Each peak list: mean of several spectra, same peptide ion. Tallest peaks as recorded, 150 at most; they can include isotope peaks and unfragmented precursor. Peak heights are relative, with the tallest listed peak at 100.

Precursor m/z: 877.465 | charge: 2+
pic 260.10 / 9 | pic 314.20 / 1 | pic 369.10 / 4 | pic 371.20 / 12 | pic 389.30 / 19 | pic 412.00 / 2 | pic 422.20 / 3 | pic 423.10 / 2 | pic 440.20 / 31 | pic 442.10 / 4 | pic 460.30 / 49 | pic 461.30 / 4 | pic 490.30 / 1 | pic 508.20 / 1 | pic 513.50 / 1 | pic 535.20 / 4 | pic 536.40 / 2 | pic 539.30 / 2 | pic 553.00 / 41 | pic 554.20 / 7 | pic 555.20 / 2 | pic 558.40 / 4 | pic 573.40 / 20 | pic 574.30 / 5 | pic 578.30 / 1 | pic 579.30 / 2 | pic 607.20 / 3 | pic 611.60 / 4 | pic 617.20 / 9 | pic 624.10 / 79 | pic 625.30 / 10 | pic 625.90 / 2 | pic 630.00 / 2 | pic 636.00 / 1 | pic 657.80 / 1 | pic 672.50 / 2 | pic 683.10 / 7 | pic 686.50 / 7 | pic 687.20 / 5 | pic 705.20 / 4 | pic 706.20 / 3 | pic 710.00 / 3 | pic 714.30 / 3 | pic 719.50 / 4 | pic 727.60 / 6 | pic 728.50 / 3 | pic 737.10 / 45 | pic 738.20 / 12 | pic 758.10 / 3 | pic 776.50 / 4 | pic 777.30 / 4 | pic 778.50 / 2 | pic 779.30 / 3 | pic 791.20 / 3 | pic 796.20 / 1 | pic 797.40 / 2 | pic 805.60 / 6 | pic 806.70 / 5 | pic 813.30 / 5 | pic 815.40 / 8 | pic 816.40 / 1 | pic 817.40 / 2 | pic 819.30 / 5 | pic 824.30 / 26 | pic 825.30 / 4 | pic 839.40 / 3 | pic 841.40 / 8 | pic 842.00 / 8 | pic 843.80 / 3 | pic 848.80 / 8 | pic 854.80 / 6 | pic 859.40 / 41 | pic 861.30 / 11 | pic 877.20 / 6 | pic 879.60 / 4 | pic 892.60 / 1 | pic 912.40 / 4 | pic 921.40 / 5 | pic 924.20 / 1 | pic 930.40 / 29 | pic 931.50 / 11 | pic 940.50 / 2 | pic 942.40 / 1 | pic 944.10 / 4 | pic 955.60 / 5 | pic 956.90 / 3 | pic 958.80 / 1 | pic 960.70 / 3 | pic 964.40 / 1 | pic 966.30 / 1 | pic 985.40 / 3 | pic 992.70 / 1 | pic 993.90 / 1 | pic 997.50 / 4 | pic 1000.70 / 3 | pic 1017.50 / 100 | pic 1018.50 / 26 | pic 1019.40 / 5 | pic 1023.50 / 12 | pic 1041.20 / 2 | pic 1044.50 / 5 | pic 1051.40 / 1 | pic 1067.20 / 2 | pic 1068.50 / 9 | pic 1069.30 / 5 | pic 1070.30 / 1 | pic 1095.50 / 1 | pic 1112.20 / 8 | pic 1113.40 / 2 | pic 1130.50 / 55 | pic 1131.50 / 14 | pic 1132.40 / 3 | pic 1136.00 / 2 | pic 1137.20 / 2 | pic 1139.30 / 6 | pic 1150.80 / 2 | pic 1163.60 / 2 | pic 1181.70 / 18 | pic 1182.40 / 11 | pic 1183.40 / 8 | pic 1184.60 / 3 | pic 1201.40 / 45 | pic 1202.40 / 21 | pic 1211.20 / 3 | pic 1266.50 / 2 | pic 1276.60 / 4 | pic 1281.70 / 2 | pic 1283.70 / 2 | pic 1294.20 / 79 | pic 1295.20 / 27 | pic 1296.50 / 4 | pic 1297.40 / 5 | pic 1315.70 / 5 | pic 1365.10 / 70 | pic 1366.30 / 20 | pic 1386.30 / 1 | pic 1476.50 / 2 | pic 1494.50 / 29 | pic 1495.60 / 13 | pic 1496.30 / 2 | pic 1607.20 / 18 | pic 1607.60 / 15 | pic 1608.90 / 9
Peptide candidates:
- Q[Gln->pyro-Glu]QEALALSDELIAELK (firm, 99%)
Chemical formula: C77H128N18O28 | Explained intensity: 57% | Cleavages seen: 13 of 15 | Protein match: FMN-dependent NADH:quinone oxidoreductase (azoR, P41407) | Position in protein: 70-85 | Organism: Escherichia coli | Residues whose order the peaks leave open: Q1-E3
Fragment matches:
mz,ion
1017.50,y9
624.10,b6
1130.50,y10
460.30,y4
737.10,b7
1201.40,y11
553.00,b5
440.20,b4
1494.50,b14
930.40,y8
824.30,b8
1018.50,y9+i
1202.40,y11+i
573.40,y5
389.30,y3
1181.70,b11
1607.60,b15
1131.50,y10+i
1495.60,b14+i
371.20,y3-18
738.20,b7+i
931.50,y8+i
260.10,y2
1068.50,b10
815.40,y7
686.50,y6
921.40,b9-18
574.30,y5+i
1069.30,b10+i
369.10,b3
461.30,y4+i
825.30,b8+i
535.20,b5-18
442.10,y4-18
912.40,y8-18
1276.60,b12-18
422.20,b4-18
607.20,b6-17
797.40,y7-18
816.40,y7+i

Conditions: Taxon: Escherichia coli. Dissociation method: CID. Fragment m/z values are accurate only to about 0.5.